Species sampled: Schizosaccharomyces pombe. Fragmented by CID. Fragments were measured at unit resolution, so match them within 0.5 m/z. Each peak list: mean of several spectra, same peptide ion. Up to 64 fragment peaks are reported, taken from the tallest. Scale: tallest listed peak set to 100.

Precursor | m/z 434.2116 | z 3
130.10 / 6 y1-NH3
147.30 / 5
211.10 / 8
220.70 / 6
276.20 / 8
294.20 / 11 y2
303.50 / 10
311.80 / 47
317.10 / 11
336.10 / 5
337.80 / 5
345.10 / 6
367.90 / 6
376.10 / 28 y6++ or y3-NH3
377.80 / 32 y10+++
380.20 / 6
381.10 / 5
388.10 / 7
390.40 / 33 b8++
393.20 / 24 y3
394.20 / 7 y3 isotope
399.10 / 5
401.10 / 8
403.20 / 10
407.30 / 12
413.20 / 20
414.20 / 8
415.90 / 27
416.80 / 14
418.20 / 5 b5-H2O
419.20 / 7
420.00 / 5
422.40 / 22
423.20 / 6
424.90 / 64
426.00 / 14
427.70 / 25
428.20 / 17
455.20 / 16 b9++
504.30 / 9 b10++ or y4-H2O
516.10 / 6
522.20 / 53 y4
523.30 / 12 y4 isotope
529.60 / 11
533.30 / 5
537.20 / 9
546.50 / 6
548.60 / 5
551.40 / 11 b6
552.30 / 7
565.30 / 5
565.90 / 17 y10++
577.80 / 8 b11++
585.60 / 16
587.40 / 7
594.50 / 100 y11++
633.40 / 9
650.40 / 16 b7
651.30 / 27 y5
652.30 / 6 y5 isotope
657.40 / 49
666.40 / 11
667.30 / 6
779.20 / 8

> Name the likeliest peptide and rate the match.
  LGAHGDVEEVM(+15.99)K | confident